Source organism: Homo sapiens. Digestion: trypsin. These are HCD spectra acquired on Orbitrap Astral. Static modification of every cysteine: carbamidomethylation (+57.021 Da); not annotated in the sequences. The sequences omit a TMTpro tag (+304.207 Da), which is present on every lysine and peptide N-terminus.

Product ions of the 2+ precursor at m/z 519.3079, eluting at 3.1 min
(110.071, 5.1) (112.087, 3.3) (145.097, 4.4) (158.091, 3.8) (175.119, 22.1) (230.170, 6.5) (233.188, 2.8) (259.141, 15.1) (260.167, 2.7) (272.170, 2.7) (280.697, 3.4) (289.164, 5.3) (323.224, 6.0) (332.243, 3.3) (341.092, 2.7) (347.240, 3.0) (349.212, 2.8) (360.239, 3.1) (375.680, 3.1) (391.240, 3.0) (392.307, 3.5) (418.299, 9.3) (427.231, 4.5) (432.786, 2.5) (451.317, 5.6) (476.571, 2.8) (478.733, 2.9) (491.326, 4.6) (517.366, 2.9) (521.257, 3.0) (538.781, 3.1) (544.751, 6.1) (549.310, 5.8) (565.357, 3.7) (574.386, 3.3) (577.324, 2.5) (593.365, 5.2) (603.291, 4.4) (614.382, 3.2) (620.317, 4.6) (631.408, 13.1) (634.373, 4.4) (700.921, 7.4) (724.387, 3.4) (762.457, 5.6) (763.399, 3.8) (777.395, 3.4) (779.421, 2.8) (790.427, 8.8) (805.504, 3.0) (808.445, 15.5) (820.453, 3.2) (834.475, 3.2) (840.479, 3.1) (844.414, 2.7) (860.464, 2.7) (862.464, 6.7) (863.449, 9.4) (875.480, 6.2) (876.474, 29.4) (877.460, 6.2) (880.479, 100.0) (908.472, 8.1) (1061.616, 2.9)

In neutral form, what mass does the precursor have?
Neutral mass = 2 × (m/z − 1.00728) = 1036.601 Da.

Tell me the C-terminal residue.
R (arginine).

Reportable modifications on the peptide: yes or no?
No, none to report.

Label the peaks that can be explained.
175.119 -> y1, 620.317 -> y6, 418.299 -> b1, 517.366 -> b2, 574.386 -> b3, 631.408 -> b4, 762.457 -> b5, 158.091 -> y1-NH3, 259.141 -> y2-NH3, 603.291 -> y6-NH3, 112.087 -> immonium R-NH3

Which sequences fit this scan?
#1 LVGGMTR [99%]

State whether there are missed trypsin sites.
No missed cleavages.